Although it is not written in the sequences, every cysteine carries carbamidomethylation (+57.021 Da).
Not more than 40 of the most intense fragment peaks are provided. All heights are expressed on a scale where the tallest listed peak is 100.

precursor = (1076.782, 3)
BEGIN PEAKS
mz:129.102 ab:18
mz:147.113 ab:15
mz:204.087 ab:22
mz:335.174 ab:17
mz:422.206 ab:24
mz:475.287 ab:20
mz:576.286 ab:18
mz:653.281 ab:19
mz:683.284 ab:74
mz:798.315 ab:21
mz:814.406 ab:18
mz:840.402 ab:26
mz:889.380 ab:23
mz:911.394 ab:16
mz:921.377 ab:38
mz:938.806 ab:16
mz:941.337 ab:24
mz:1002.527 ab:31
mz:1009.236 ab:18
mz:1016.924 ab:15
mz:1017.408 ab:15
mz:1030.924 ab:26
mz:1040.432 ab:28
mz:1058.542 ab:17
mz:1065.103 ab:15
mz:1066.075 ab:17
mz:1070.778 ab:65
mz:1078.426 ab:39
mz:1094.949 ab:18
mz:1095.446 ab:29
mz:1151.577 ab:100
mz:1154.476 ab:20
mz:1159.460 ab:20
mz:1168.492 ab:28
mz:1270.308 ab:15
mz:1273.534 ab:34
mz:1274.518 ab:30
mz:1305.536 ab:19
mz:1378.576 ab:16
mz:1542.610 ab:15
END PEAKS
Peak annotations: 129.102 -> y1-H2O | 147.113 -> y1 | 335.174 -> y3 | 422.206 -> y4 | 653.281 -> y11^2 | 683.284 -> y6 | 798.315 -> y7 | 911.394 -> y8 | 921.377 -> b9 | 1030.924 -> b18^2 | 1040.432 -> y9 | 1070.778 -> prec-H2O^3 | 1094.949 -> b19^2 | 1095.446 -> b19^2 isotope | 1154.476 -> y19^2 | 1159.460 -> b20^2 | 1168.492 -> y10 | 1273.534 -> b22^2 | 1305.536 -> y11 | 1378.576 -> b13
First choice: AASMSN(deam)RSDKAEEQCQEHQELDCTSGMK
How sure: 90%
Other contenders: -
Mods: deamidation on N6
Calculated monoisotopic mass: 3227.3224 Da
Matched intensity: 53%
Backbone bonds with an ion: 11 of 27
Stretches of unproven order: A1-D9, K10-E13, Q14-E17, C23-T24, G26-M27

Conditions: Derived from Homo sapiens. Experimental condition: material: ejaculated spermatozoa. Protein digestion was performed with trypsin. The fragmentation method was HCD.